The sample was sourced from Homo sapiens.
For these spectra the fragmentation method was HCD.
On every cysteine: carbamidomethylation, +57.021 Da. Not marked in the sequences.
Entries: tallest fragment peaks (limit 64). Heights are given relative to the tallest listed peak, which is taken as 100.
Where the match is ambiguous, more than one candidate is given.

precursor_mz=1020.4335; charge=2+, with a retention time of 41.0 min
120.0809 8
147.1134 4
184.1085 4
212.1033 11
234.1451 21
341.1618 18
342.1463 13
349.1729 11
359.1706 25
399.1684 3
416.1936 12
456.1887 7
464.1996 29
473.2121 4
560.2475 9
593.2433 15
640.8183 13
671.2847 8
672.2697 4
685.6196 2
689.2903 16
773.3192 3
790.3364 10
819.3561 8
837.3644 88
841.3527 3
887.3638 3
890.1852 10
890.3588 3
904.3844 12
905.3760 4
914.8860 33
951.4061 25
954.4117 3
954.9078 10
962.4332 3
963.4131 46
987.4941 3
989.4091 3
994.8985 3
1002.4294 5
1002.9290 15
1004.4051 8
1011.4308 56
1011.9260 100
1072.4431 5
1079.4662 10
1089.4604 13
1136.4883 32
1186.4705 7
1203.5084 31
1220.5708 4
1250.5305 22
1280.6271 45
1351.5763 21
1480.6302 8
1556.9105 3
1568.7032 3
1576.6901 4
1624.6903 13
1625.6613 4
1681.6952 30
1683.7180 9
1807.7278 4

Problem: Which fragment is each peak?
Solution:
147.11: y1 +K
234.15: y2 +S
349.17: y3 +D
464.20: y4 +D
593.24: y5 +E
837.36: y7 +PF
951.41: y8 +N
1079.47: y10 +GA
1136.49: y11 +G
1250.53: y12 +N
1351.58: y13 +T
1480.63: y14 +E
1681.70: y17 +GGS
841.35: y17++
914.89: y18++ +F
963.41: y19++ +P
212.10: b2 +NP
359.17: b3 +F
416.19: b4 +G
473.21: b5 +G
560.25: b6 +S
689.29: b7 +E
790.34: b8 +T
904.38: b9 +N
1089.46: b12 +GGA
1203.51: b13 +N
819.36: y7-H2O
954.41: y19-H2O++
954.91: y19-NH3++
341.16: b3-H2O
342.15: b3-NH3
399.17: b4-NH3
456.19: b5-NH3
671.28: b7-H2O
672.27: b7-NH3
773.32: b8-NH3
1072.44: b12-NH3
1186.47: b13-NH3
184.11: a2
1011.43: p-H2O++
1011.93: p-NH3++
120.08: immonium F

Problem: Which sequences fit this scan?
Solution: NPFGGSETNGGANPFEDDSK - 0.99

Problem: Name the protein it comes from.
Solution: Protein kinase C and casein kinase substrate in neurons protein 1 (PACSIN1, Q9BY11), residues 367 to 386.